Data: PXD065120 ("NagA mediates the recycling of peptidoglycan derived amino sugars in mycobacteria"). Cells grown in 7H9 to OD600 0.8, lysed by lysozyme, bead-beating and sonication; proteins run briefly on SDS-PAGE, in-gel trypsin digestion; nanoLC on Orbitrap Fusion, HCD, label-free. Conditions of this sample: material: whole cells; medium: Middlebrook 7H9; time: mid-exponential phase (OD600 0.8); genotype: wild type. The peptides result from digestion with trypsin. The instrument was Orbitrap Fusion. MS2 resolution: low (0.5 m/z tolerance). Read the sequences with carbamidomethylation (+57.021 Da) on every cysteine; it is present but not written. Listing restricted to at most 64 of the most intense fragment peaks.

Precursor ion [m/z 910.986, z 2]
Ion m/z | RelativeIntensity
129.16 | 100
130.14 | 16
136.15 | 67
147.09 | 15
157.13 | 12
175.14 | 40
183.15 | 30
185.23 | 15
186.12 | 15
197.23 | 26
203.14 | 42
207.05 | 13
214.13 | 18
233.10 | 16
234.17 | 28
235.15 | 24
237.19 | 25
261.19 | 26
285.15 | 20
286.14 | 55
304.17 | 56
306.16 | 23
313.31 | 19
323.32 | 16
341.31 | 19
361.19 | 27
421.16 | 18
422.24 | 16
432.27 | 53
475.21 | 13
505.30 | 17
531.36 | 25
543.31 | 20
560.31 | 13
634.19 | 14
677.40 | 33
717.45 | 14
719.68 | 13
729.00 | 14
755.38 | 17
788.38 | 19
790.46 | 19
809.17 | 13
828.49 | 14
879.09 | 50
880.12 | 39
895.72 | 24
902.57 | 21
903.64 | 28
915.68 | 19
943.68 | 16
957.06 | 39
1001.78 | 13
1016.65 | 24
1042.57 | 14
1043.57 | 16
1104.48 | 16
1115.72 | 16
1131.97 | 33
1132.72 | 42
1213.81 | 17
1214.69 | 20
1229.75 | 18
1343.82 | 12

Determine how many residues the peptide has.
17 residues long.

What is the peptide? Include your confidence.
YAAATNGGVLLITHYTR
Certainty: 0.99

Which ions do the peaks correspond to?
175.14 (y1), 677.40 (y5), 790.46 (y6), 903.64 (y7), 1016.65 (y8), 1115.72 (y9), 1229.75 (y11), 1343.82 (y12), 235.15 (b2), 306.16 (b3), 157.13 (y1-18), 788.38 (b9-17)

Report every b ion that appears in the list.
b2 and b3.